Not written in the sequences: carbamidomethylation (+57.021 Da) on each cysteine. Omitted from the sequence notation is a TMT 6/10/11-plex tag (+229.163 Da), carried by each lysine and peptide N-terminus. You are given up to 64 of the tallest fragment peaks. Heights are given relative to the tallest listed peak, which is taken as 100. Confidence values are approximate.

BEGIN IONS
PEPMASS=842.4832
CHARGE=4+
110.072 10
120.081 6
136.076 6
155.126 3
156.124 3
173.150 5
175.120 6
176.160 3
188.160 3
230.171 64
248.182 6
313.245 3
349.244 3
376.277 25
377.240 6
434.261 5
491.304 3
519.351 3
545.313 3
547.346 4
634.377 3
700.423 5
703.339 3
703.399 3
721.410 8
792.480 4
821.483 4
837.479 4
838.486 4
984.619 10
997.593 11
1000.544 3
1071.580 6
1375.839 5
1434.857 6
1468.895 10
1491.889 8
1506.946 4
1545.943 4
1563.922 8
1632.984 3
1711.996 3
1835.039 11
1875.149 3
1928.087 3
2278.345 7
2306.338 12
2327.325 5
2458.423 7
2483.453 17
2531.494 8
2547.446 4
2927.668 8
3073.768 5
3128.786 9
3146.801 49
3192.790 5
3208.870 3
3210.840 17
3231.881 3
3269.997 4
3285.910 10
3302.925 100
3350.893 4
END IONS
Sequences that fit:
#1 FGISSVPTKGLSSDNKPM[Oxidation]VNLDK (99%)
PTMs: oxidation on M18
Matched intensity: 40%
Cleavages seen: 13 of 22
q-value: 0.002
From protein: SAP domain-containing ribonucleoprotein (SARNP, P82979)
Ion assignments:
- F immonium, 120.081
- whole tag, 230.171
- a1, 349.244
- y1, 376.277
- b1, 377.240
- b2, 434.261
- y2, 491.304
- a3, 519.351
- b3, 547.346
- b4, 634.377
- y4-H2O, 700.423
- b5-H2O, 703.399
- b5, 721.410
- y7-CH4SO, 997.593
- b9, 1375.839
- y9-CH4SO, 1468.895
- b11, 1545.943
- b12, 1632.984
- b14, 1835.039
- y14-CH4SO, 1928.087
- a16, 2278.345
- b16, 2306.338
- y17-CH4SO, 2483.453
- y17, 2547.446
- b22-CH4SO, 2927.668

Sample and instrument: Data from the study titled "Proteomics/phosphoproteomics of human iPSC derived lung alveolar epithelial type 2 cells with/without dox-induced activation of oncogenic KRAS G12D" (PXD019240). Sampled organism(s): Homo sapiens. Recorded for this sample: strain: iPSC line with NKX2-1 GFP and SFTPC tdTomato reporters; material: iPSC-derived alveolar epithelial type 2 cells; genotype: doxycycline-inducible KRAS G12D in AAVS1; extract: whole proteome; tmt mix: doxycycline vs vehicle. The protease used was trypsin. Instrument: Q Exactive HF-X. Where isotope peaks gave a fragment's charge, it was converted to its singly charged m/z.